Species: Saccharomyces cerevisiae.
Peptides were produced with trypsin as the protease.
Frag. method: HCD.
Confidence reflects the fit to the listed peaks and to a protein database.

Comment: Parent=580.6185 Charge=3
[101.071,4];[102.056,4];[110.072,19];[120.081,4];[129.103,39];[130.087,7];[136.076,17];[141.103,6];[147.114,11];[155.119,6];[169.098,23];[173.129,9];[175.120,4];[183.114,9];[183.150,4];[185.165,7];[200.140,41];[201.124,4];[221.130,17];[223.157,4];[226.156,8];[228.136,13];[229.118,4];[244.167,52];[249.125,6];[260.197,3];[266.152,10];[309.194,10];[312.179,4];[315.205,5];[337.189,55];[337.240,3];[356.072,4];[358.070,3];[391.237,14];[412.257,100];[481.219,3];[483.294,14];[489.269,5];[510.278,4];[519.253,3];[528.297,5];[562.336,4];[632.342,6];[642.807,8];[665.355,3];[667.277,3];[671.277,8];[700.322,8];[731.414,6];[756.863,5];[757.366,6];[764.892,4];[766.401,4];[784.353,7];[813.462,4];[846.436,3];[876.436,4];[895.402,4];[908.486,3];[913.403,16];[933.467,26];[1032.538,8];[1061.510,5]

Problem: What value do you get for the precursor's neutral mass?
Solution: In daltons, 1738.834, from (m/z − 1.00728) × 3.

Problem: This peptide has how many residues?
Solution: 15 residues long.

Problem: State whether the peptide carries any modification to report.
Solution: Nope.

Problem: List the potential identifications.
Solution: NLIDSSDTQTHHPFK
Assignment confidence: probable, 95%

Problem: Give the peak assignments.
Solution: [(101.071, "imm(Q)"), (110.072, "imm(H)"), (120.081, "imm(F)"), (129.103, "y1-H2O"), (130.087, "y1-NH3"), (147.114, "y1"), (200.140, "a2"), (228.136, "b2"), (391.237, "y3"), (519.253, "internal HHPF"), (528.297, "y4"), (642.807, "y11++"), (665.355, "y5"), (700.322, "y12++"), (756.863, "y13++"), (757.366, "y13++ iso1"), (766.401, "y6")]